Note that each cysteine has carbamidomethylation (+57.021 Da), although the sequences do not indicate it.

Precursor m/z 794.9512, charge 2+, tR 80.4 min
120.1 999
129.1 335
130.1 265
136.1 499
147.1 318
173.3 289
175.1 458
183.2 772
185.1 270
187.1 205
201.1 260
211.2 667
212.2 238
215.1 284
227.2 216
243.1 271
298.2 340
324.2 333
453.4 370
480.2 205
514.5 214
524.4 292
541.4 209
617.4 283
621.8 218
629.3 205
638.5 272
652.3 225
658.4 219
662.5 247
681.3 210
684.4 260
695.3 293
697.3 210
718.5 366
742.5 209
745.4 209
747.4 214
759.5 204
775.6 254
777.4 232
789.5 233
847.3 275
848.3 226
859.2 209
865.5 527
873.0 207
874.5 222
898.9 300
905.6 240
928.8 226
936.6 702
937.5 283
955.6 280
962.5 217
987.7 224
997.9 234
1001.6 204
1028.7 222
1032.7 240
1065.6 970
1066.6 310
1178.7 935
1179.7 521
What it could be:
1. SLPILEAFTTEVLR	high, 99%
Elemental formula: C73H121N17O22; Monoisotopic mass: 1587.8872 Da; Error: +0.4 ppm; Bond coverage: 9 of 13; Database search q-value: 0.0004; Protein: Cytochrome P450 (A0A913YBE6); Residues: 345-358; Organism: Exaiptasia diaphana
Assigned peaks:
- 120.1: immonium F
- 173.3: a2
- 175.1: y1
- 183.2: b2-H2O
- 201.1: b2
- 298.2: b3
- 524.4: b5
- 617.4: y5
- 718.5: y6
- 865.5: y7
- 936.6: y8
- 937.5: y8 M+1
- 1065.6: y9
- 1066.6: y9 M+1
- 1178.7: y10
- 1179.7: y10 M+1

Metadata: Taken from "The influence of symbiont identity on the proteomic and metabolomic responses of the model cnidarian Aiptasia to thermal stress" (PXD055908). The sample is from Exaiptasia diaphana. Sample conditions: material: host tissue fraction (symbionts removed). The proteins underwent trypsin digestion. Data were collected with HCD fragmentation on Orbitrap Fusion Lumos. Low-resolution MS/MS; allow 0.5 m/z on fragment masses.